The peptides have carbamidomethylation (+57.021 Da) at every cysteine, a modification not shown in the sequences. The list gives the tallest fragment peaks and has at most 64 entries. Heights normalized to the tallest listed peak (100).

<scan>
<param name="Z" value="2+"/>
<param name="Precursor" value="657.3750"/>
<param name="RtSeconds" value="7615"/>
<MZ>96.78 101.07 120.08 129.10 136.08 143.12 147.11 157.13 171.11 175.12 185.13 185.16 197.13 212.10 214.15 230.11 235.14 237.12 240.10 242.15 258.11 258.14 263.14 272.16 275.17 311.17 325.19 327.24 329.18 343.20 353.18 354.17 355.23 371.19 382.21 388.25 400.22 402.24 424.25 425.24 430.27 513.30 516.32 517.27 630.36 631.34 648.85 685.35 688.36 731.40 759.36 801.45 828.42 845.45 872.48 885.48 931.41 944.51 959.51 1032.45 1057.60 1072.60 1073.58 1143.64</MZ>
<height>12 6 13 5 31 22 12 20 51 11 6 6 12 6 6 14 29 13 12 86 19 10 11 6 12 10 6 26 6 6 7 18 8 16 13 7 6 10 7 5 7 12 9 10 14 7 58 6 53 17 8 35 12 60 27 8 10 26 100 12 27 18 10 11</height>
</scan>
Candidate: VAAISALGDQIQK
Match confidence: very high, 99%
Other possibilities: none found
Theoretical neutral mass: 1312.7351 Da
Explained intensity: 50%
Cleavages seen: 11 of 12
Assignments:
959.51: y9
242.15: b3
688.36: y6
171.11: b2
801.45: y7
872.48: y8
327.24: a4
143.12: a2
157.13: internal AI-CO
1072.60: y10
513.30: b6
275.17: y2
147.11: y1
1143.64: y11
258.14: y2-NH3
516.32: y4
355.23: b4
388.25: y3
424.25: b5-H2O
631.34: y5
343.20: internal AAIS
185.13: internal AI
101.07: immonium Q
272.16: internal AIS
329.18: internal SALG
214.15: a3
129.10: y1-H2O
Likely interfering peptide: QELVNTLDQVR/2 at m/z 657.85, with y1 175.12, b2 258.11, b3 371.19, y3 402.24, y4 517.27, y5 630.36, b6 685.35, y6 731.40, y7 845.45, y8 944.51, y9 1057.60

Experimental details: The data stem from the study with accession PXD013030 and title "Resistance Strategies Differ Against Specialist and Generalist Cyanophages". Sample conditions: organism: Synechococcus; treatment: cyanophage infection. The proteins were cleaved with trypsin. The instrument in this experiment was Q Exactive; ions were fragmented by HCD.